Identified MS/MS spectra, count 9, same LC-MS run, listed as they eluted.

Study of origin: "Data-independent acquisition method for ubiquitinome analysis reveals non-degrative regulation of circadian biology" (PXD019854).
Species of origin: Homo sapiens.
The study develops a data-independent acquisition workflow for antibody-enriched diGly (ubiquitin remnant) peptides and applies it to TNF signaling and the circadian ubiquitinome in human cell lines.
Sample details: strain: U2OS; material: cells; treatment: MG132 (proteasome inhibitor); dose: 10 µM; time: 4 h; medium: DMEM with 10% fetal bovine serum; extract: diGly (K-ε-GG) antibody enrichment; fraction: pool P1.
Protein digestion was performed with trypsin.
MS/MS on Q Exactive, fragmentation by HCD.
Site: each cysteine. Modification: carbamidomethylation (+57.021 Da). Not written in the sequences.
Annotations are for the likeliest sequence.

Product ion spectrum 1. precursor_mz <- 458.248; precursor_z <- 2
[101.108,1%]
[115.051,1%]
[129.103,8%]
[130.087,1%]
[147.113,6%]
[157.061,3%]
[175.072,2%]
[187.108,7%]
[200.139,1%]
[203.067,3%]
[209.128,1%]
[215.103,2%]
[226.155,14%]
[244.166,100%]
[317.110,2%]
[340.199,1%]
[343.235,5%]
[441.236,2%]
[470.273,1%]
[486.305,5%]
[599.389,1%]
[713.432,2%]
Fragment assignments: [(101.108, "imm(K)"), (129.103, "y1-H2O"), (130.087, "y1-NH3"), (147.113, "y1"), (175.072, "a2"), (203.067, "b2"), (226.155, "y2-H2O"), (244.166, "y2"), (317.110, "b3"), (340.199, "K[GG]P internal"), (470.273, "NIK[GG] internal"), (486.305, "y3"), (599.389, "y4"), (713.432, "y5")]
Putative IDs: {"SDNIK[GG]PK": "almost certain"}
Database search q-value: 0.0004
Protein's organism: Homo sapiens

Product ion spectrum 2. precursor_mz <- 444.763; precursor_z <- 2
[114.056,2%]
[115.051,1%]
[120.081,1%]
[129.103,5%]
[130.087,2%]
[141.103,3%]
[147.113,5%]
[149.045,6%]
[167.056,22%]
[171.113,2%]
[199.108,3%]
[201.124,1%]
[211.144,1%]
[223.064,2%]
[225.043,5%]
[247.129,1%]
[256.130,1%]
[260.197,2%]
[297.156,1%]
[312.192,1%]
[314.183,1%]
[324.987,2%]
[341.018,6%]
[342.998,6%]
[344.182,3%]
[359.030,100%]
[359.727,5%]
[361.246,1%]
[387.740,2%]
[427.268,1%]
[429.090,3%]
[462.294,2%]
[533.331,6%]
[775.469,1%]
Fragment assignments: [(114.056, "b1"), (129.103, "y1-H2O"), (130.087, "y1-NH3"), (147.113, "y1"), (256.130, "b4-NH3^2"), (260.197, "y2"), (361.246, "y3"), (462.294, "y4"), (533.331, "y5"), (775.469, "y6")]
Putative IDs: {"[Acetyl]-AK[GG]ATTIK": "highly likely"}
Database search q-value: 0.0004
Protein's organism: Homo sapiens

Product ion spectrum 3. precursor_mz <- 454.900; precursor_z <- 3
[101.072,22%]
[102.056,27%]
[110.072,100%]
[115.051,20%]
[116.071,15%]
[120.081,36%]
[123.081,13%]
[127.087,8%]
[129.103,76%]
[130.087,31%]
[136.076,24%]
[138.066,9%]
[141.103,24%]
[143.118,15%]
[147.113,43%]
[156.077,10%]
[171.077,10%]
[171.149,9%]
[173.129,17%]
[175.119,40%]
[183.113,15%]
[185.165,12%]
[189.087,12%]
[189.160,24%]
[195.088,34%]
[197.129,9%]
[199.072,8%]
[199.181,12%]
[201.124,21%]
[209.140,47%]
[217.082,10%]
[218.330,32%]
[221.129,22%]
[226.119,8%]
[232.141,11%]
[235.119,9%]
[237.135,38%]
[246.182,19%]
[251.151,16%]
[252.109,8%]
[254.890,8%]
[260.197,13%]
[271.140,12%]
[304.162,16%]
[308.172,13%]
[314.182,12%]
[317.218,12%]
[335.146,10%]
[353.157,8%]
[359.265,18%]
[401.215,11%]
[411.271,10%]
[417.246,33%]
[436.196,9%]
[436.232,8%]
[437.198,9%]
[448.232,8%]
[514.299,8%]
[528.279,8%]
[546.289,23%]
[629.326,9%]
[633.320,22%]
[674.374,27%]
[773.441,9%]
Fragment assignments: [(102.056, "imm(E)"), (175.119, "y1"), (304.162, "y2"), (314.182, "b2"), (401.215, "b3"), (417.246, "y3"), (514.299, "b4"), (528.279, "y4-H2O"), (546.289, "y4"), (629.326, "b5"), (633.320, "y5")]
Putative IDs: {"K[GG]ASLDTSELER": "highly likely"}
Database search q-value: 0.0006
Protein's organism: Homo sapiens

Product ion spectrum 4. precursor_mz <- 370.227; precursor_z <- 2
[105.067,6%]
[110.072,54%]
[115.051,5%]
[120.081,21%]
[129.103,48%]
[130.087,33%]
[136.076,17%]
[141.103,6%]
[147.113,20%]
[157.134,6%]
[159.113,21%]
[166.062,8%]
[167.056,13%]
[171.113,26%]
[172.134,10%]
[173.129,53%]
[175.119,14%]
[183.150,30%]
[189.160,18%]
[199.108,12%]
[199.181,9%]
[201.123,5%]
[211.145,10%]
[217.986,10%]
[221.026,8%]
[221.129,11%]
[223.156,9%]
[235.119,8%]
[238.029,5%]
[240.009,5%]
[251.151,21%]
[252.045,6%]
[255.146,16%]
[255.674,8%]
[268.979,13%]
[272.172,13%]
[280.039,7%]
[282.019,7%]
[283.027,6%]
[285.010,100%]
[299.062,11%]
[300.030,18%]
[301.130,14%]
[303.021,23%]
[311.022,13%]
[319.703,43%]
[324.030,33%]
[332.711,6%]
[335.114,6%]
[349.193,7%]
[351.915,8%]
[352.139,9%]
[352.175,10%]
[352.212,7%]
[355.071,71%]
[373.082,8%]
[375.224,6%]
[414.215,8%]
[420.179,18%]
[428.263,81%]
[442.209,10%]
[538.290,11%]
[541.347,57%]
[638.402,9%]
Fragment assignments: [(171.113, "a2"), (175.119, "y1"), (199.108, "b2"), (255.146, "y2-NH3"), (272.172, "y2"), (319.703, "y6^2"), (428.263, "y4"), (541.347, "y5"), (638.402, "y6")]
Putative IDs: {"TPLGVPR": "almost certain"}
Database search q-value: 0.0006
Protein's organism: Homo sapiens

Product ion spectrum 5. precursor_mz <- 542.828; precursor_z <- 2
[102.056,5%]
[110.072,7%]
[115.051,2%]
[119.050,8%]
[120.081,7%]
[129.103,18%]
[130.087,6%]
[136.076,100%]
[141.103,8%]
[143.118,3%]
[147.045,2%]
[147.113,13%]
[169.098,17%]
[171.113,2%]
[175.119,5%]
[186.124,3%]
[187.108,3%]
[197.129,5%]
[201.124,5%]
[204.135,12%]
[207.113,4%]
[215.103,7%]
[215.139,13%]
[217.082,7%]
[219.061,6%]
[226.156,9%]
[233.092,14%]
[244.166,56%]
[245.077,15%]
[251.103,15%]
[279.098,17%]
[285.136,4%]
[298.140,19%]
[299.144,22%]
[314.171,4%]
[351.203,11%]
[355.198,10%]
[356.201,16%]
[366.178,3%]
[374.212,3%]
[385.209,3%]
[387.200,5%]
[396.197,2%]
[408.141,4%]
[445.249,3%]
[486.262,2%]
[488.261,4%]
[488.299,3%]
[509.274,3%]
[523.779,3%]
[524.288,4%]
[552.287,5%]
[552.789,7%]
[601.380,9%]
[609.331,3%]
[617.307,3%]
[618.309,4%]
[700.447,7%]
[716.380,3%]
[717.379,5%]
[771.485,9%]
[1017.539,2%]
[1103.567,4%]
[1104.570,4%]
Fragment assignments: [(175.119, "y1"), (187.108, "a2"), (215.103, "b2"), (314.171, "b3"), (385.209, "b4"), (488.299, "y3"), (601.380, "y4"), (700.447, "y5"), (771.485, "y6")]
Putative IDs: {"VDVAVLK[GG]AR": "highly likely"}
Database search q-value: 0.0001
Protein's organism: Homo sapiens

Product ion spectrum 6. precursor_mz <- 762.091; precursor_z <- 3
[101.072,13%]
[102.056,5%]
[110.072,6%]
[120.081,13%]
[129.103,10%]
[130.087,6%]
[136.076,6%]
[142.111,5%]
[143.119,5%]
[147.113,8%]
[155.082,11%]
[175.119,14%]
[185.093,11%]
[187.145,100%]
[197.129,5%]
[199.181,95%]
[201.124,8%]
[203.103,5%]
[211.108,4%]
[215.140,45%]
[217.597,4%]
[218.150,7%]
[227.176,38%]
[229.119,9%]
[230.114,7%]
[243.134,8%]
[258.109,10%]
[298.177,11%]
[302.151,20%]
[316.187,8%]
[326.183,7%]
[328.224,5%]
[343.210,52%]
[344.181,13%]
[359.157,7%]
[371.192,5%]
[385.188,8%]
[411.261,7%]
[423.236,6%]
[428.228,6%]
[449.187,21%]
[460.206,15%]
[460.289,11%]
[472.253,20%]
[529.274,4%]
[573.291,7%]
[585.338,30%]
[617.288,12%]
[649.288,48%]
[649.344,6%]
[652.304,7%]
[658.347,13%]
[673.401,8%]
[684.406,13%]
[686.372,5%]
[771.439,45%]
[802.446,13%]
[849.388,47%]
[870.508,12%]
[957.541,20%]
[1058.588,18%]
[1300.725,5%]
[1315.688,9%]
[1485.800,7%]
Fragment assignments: [(101.072, "imm(Q)"), (102.056, "imm(E)"), (175.119, "y1"), (199.181, "a2"), (227.176, "b2"), (298.177, "ITT-H2O internal"), (316.187, "ITT internal"), (326.183, "y3-NH3"), (328.224, "b3"), (343.210, "y3"), (359.157, "TQE internal"), (371.192, "QEI internal"), (411.261, "b4-H2O"), (428.228, "GQK[GG] internal"), (460.206, "TTQE internal"), (472.253, "y4"), (529.274, "GQK[GG]T internal"), (585.338, "y5"), (684.406, "y6"), (686.372, "b6"), (771.439, "y7"), (870.508, "y8"), (957.541, "y9"), (1058.588, "y10"), (1300.725, "y11"), (1485.800, "y13")]
Putative IDs: {"IITTQEIGQK[GG]TSVSVLEPAR": "almost certain"}
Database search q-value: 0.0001
Protein's organism: Homo sapiens

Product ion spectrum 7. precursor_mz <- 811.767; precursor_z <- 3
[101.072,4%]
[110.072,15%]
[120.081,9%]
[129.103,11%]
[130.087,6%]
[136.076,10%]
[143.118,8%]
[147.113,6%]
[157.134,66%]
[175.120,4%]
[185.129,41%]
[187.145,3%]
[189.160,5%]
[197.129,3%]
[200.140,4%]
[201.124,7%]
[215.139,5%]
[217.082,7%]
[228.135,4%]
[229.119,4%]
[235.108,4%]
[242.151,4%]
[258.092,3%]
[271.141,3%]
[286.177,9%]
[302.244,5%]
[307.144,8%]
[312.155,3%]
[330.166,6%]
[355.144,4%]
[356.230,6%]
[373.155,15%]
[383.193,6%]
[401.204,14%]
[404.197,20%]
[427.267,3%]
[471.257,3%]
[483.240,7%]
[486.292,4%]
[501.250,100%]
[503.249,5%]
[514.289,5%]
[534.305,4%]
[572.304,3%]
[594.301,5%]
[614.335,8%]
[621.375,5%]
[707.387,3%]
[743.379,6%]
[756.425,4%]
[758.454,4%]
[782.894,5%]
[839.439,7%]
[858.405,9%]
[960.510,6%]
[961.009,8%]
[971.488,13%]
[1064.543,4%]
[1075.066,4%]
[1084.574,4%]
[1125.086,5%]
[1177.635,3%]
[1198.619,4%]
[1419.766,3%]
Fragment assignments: [(110.072, "imm(H)"), (129.103, "y1-H2O"), (130.087, "y1-NH3"), (147.113, "y1"), (157.134, "a2"), (185.129, "b2"), (187.145, "LT-CO internal"), (197.129, "LT-H2O internal"), (200.140, "NI-CO internal"), (201.124, "DI-CO internal"), (215.139, "LT internal"), (217.082, "TD internal"), (228.135, "NI internal"), (229.119, "DI internal"), (258.092, "PC internal"), (286.177, "b3"), (307.144, "y2"), (312.155, "LTD-H2O internal"), (330.166, "LTD internal"), (355.144, "PPC internal"), (356.230, "IK[GG] internal"), (383.193, "b4-H2O"), (401.204, "b4"), (404.197, "y3"), (427.267, "K[GG]IA internal"), (471.257, "DIK[GG] internal"), (483.240, "y4-H2O"), (486.292, "a5"), (501.250, "y4"), (514.289, "b5"), (572.304, "TDIK[GG] internal"), (614.335, "y5"), (743.379, "y6"), (756.425, "b6"), (782.894, "y14^2"), (839.439, "y15^2"), (858.405, "y7"), (960.510, "y16^2"), (961.009, "y16^2 13C"), (971.488, "y8"), (1084.574, "y9"), (1125.086, "y19^2"), (1198.619, "y10")]
Putative IDs: {"ALTDIK[GG]IATGHNIIDELPPCK": "almost certain"}
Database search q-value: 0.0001
Protein's organism: Homo sapiens

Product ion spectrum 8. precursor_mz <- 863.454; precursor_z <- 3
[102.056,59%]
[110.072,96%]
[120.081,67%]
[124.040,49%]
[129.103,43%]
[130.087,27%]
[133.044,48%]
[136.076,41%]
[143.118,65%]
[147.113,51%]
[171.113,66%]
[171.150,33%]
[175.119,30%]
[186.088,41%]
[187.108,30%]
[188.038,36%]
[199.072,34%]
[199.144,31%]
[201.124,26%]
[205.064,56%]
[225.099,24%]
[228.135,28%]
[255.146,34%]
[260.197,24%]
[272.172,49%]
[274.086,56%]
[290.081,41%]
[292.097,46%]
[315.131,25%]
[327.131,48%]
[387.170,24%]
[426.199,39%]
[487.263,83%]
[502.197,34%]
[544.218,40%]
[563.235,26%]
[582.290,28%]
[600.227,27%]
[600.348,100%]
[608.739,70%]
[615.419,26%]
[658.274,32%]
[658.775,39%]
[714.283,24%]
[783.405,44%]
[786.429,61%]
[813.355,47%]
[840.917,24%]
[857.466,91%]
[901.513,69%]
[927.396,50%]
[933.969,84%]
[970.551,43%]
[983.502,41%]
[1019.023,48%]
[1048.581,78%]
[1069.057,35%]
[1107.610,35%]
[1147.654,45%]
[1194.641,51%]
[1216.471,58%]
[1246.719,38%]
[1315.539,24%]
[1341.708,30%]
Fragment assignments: [(102.056, "imm(E)"), (120.081, "imm(F)"), (129.103, "y1-H2O"), (130.087, "y1-NH3"), (147.113, "y1"), (205.064, "b2"), (260.197, "y2"), (274.086, "b3-H2O"), (292.097, "b3"), (327.131, "PDN internal"), (387.170, "b4-H2O"), (426.199, "PDNV internal"), (502.197, "b5-NH3"), (582.290, "PDNVGV internal"), (615.419, "y4"), (857.466, "y15-NH3^2"), (901.513, "y7"), (1048.581, "y8"), (1147.654, "y9"), (1246.719, "y10")]
Putative IDs: {"GM[Oxidation]SLNLEPDNVGVVVFGNDK[GG]LIK": "highly likely"}
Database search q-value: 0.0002
Protein's organism: Homo sapiens
Probable co-eluting peptide: ANEFHDVNCEVVAVSVDSHFSHLAWINTPR (4+), giving y1 175.119, b2 186.088, y2 272.172, b3 315.131, y4 487.263, y5 600.348, b6 714.283, y6 786.429, b7 813.355, b8 927.396, y8 970.551, y9 1107.610, y10 1194.641, b10 1216.471, b11 1315.539, y11 1341.708

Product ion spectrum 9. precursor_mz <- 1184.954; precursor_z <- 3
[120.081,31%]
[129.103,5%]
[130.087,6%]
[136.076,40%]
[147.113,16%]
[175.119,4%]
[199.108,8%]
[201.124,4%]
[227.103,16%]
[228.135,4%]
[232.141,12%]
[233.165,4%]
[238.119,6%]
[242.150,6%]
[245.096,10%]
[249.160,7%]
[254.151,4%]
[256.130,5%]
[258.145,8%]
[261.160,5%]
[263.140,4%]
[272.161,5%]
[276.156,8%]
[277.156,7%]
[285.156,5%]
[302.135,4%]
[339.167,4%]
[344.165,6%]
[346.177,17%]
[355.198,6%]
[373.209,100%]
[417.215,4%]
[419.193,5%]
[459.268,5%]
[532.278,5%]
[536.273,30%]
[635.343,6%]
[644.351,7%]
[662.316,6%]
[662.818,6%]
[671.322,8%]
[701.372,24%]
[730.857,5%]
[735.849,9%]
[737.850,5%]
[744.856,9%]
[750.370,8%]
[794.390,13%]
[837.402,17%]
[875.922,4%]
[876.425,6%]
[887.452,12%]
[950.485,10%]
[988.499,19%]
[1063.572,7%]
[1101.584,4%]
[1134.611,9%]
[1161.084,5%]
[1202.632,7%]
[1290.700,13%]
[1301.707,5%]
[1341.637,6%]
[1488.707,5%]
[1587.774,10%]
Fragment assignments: [(120.081, "imm(F)"), (129.103, "y1-H2O"), (130.087, "y1-NH3"), (136.076, "imm(Y)"), (147.113, "y1"), (199.108, "PE-CO internal"), (201.124, "LS internal"), (227.103, "PE internal"), (228.135, "NL internal"), (233.165, "a2"), (242.150, "IQ internal"), (249.160, "YL-CO internal"), (254.151, "LSA-H2O internal"), (258.145, "y2-H2O"), (261.160, "b2"), (263.140, "VY internal"), (272.161, "LSA internal"), (276.156, "y2"), (277.156, "YL internal"), (285.156, "QGV internal"), (302.135, "SDV internal"), (355.198, "y3-H2O"), (373.209, "y3"), (536.273, "y4"), (635.343, "y5"), (662.316, "b11-H2O^2"), (662.818, "b11-H2O^2 13C"), (671.322, "b11^2"), (701.372, "y13-NH3^2"), (735.849, "b12-H2O^2"), (744.856, "b12^2"), (750.370, "y6"), (794.390, "b13^2"), (837.402, "y7"), (875.922, "b14^2"), (876.425, "b14^2 13C"), (950.485, "y8"), (1063.572, "y9"), (1134.611, "y10"), (1290.700, "y12"), (1341.637, "b11"), (1488.707, "b12"), (1587.774, "b13")]
Putative IDs: {"IFLENLEHEDTFVYLSAIQGVALLSDVYPEK": "highly likely"}
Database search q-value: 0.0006
Protein's organism: Homo sapiens
Probable co-eluting peptide: DLGDGVYGFEYYPM[Oxidation]VPGTYIVTITWGGQNIGR (3+), giving y1 175.119, y2 232.141, y4 459.268, y6 644.351, y8 887.452, y9 988.499, y10 1101.584, y11 1202.632, y12 1301.707